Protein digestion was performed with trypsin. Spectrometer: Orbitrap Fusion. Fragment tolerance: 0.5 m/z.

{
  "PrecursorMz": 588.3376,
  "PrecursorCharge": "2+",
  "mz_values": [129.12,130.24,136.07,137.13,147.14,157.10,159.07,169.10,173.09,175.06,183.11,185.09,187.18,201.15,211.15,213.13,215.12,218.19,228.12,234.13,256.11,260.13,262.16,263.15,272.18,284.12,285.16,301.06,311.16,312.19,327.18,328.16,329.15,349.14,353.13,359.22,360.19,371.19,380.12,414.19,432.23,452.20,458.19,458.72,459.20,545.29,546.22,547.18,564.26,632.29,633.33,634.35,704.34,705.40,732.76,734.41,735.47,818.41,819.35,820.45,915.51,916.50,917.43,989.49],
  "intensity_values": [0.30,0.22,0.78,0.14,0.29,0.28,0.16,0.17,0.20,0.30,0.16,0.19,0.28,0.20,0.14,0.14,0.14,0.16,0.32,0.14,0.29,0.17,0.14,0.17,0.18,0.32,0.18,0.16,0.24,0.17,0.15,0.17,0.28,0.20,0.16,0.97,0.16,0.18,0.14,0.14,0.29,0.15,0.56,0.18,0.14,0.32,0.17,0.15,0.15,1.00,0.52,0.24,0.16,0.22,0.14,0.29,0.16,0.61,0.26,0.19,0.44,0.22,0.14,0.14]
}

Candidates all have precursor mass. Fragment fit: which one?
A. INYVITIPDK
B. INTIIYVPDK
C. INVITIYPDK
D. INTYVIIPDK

Result: B, INTIIYVPDK. Matches among the b and y ions: 5 for A, 8 for B, 5 for C and 6 for D.

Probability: 99%
Marked peaks: y1-18 129.12; immonium Y 136.07; y1 147.14; b2-17 211.15; b2 228.12; y2 262.16; b3-18 or y5^2 311.16; b3 329.15; y3 359.22; y3 isotope 360.19; a4 414.19; y4 458.19; y6 734.41; y6 isotope 735.47